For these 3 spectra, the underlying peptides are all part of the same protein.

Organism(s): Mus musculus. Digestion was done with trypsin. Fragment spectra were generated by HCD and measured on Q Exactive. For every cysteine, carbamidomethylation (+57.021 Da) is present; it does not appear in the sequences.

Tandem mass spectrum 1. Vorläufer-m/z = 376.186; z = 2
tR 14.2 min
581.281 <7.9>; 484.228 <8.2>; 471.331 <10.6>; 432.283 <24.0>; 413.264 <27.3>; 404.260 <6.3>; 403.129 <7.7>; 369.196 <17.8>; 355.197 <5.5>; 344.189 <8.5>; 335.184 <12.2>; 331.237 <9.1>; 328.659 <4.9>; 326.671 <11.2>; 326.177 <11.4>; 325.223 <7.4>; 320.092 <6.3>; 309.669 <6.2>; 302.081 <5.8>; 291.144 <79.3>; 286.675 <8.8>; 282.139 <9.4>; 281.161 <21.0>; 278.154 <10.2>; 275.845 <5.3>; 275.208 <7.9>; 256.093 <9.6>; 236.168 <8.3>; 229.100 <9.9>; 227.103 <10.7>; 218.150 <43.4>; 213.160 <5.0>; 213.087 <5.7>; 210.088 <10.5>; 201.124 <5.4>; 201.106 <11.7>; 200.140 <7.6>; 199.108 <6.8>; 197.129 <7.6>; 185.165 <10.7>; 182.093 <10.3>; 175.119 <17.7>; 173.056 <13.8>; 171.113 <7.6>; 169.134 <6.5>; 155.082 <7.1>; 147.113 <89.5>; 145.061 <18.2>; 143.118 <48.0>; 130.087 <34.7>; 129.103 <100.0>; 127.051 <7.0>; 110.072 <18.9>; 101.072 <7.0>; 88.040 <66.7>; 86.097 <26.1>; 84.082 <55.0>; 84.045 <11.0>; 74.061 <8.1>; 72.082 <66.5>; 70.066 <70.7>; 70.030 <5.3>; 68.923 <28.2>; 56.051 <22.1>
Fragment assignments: 74.061: imm T, 84.082: imm K-17, 86.097: imm L/I, 88.040: a1, 129.103: y1-18, 130.087: y1-17, 145.061: a2, 147.113: y1, 173.056: b2, 200.140: y2-18, 201.124: y2-17, 218.150: y2, 256.093: b3-64, 281.161: y5-18(2+), 302.081: b3-18, 309.669: y6-18(2+), 320.092: b3, 331.237: y3, 344.189: p-64(2+), 403.129: b4-18, 432.283: y4
Rank 1: DGM[Oxidation]TIAK, probability 99%

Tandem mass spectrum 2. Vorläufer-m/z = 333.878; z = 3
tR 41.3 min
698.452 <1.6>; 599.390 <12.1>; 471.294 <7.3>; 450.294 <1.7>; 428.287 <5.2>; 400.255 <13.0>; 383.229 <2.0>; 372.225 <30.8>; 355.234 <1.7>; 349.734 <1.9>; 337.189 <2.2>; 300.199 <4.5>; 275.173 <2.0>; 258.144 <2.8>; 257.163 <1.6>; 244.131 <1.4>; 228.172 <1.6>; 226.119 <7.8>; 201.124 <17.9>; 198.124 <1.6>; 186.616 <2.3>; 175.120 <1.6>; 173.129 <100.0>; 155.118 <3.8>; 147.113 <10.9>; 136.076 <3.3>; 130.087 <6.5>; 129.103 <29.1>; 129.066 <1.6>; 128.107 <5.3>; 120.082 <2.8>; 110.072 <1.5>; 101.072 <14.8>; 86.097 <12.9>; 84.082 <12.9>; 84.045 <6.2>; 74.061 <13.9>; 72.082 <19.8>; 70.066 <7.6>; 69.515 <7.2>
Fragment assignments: 70.066: imm P, 72.082: imm V, 74.061: y1(2+), 84.045: imm Q-17, 84.082: imm K-17, 101.072: imm Q, 129.103: y1-18, 130.087: y1-17, 147.113: y1, 173.129: a2, 186.616: y3(2+), 198.124: internal PQ-28, 201.124: b2, 226.119: internal PQ, 228.172: internal VK, 257.163: y2-18, 258.144: y2-17, 275.173: y2, 300.199: y5(2+), 349.734: y6(2+), 372.225: y3, 383.229: b4-18, 400.255: y7(2+), 428.287: internal VTVK, 471.294: y4, 599.390: y5, 698.452: y6
Rank 1: TVTVKVPQK, probability 99%

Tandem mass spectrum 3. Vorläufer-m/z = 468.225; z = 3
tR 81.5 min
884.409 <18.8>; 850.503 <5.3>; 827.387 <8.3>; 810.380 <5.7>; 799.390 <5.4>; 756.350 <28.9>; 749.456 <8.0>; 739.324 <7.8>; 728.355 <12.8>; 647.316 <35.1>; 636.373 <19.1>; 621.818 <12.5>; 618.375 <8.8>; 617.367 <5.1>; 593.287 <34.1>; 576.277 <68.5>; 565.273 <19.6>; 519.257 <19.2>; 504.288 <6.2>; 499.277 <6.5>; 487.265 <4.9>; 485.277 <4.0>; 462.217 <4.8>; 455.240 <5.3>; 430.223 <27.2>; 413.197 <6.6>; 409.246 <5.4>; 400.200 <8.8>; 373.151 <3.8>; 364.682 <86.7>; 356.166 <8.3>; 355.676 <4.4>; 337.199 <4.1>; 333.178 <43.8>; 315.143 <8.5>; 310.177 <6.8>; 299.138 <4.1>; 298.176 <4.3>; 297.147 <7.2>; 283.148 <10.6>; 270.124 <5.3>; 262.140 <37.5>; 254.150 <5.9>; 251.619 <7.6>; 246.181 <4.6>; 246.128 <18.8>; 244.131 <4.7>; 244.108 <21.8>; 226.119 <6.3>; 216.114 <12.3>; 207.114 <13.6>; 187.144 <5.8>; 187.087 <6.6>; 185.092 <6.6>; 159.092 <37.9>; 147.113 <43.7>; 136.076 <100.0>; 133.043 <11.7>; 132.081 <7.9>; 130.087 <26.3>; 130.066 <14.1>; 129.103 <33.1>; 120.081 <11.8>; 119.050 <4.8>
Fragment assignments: 129.103: y1-18, 130.087: y1-17, 133.043: a1, 136.076: imm Y, 147.113: y1, 159.092: imm W, 216.114: internal GW-28, 244.108: internal GW, 244.131: y2-18, 246.128: a2, 251.619: y4-17(2+), 262.140: y2, 297.147: b4(2+), 333.178: y3, 373.151: internal WAD, 413.197: b3-17, 430.223: b3, 462.217: p-18(3+), 519.257: y4, 565.273: y9(2+), 576.277: y5, 593.287: b4, 621.818: y10(2+), 647.316: y6, 728.355: a5, 739.324: b5-17, 756.350: b5, 799.390: a6, 810.380: y7, 827.387: b6, 884.409: b7
Rank 1: CLRYYAGWADK, probability 99%

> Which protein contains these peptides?
Aldehyde dehydrogenase, mitochondrial (Aldh2, P47738).

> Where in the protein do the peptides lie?
CLRYYAGWADK (147-157), DGMTIAK (410-416), TVTVKVPQK (509-517).

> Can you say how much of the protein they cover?
Together they cover 27 out of 519 residues (5%).